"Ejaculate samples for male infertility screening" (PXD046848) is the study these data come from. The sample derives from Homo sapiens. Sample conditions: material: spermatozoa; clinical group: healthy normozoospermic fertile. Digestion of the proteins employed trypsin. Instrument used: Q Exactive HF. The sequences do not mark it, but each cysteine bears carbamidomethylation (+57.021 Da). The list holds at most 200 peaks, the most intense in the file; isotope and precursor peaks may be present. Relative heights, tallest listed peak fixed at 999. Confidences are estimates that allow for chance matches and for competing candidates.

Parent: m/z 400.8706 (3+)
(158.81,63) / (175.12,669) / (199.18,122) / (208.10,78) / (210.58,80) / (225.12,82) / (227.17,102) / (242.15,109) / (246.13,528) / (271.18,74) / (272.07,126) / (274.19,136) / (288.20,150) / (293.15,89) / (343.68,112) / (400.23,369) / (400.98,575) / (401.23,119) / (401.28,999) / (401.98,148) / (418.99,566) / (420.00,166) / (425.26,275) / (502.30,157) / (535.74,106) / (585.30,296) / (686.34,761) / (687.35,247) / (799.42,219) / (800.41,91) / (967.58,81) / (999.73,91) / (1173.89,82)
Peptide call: LQCITCHLR (almost certain, 99%)
Modifications: only the fixed ones
Formula: C49H85N17O14S2
Theoretical neutral mass: 1199.5903 Da
Precursor mass error: -0.3 ppm
Share of listed intensity explained: 41%
Taxon: Homo sapiens
Peptide ends: one end was not made by the enzyme
Annotated peaks:
y1	175.12
b2-NH3	225.12
b2	242.15
y2-NH3	271.18
y2	288.20
y4++	293.15
y5++	343.68
y3	425.26
y8-NH3++	535.74
y4	585.30
y5	686.34
y5 M+1	687.35
y6	799.42